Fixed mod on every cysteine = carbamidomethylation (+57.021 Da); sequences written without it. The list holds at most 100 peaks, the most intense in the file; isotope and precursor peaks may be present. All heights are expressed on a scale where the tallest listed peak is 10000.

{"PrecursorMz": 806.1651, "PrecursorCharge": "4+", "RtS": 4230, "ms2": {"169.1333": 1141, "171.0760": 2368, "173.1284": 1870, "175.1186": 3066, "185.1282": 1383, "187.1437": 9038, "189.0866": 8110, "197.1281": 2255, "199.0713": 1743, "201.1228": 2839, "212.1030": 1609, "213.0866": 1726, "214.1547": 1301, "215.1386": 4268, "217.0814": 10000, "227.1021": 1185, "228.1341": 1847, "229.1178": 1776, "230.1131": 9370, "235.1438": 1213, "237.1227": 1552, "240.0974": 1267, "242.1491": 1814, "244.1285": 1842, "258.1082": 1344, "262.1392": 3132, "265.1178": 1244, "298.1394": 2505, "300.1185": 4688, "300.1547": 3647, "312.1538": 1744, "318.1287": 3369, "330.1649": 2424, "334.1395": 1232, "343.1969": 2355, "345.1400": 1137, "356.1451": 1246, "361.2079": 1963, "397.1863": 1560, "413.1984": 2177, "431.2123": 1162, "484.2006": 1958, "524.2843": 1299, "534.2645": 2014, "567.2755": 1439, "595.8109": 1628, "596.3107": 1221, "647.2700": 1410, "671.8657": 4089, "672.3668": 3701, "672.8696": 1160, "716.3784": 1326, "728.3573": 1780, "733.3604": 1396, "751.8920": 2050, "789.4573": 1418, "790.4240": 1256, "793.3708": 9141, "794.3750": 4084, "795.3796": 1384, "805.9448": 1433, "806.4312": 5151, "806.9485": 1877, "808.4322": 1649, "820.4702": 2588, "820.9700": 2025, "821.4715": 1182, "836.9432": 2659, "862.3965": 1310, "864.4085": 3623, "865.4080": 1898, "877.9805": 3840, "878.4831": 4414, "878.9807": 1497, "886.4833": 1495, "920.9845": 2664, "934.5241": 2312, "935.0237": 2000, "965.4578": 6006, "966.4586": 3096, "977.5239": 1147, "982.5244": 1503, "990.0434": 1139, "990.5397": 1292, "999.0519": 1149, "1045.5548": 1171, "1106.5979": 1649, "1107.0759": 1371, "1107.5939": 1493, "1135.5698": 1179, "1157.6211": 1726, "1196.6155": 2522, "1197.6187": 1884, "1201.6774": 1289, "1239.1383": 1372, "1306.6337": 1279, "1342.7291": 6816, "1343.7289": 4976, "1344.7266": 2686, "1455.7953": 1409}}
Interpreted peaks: b_2 (217.0814), a_2 (189.0866), y_11 (1342.7291), y_11 13C (1343.7289), b_3-H2O (300.1185), y_15^2+ 13C (878.4831), y_11^2+ (671.8657), y_15^2+ (877.9805), y_11^2+ 13C (672.3668), internal-IDA (300.1547), b_3 (318.1287), y_2 (262.1392), y_11 13C2 (1344.7266), y_14^2+ (820.4702), internal-TLD (330.1649), y_3-H2O (343.1969), y_16^2+ (934.5241), b_4-H2O (413.1984), y_14^2+ 13C (820.9700), y_16^2+ 13C (935.0237), y_3 (361.2079), y_2-H2O (244.1285), internal-TLD-H2O (312.1538), b_2-H2O (199.0713), y_19^2+ (1106.5979), y_15^2+ 13C2 (878.9807), y_7 (789.4573), y_12 (1455.7953), y_17-NH3^2+ 13C (990.5397), y_14^2+ 13C2 (821.4715), b_20^2+ (1135.5698), b_4 (431.2123), y_11^2+ 13C2 (672.8696), y_17-NH3^2+ (990.0434), internal-SEQ (345.1400)
Match: SETLDTVYTSEQIDALLPHRYPFALVDK
Match confidence: near certain
Molecular formula: C146H225N35O47
Calculated monoisotopic mass: 3220.6292 Da
Precursor mass error: +0.6 ppm
Share of listed intensity explained: 41%
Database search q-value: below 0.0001
Taxon: Phaeodactylum tricornutum
Observed mass: 3220.631 Da
Residues the ladder does not order: S1-E2, D5-T9, S10-Q12, A15-L16, P18-R20, P22-L25, D27-K28

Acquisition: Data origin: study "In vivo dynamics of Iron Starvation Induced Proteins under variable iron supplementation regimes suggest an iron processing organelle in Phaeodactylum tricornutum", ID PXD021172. The material is from Phaeodactylum tricornutum. Recorded for this sample: material: cells. Enzyme used for proteolysis: trypsin. The mass spectrometer used for acquisition was Q Exactive Plus.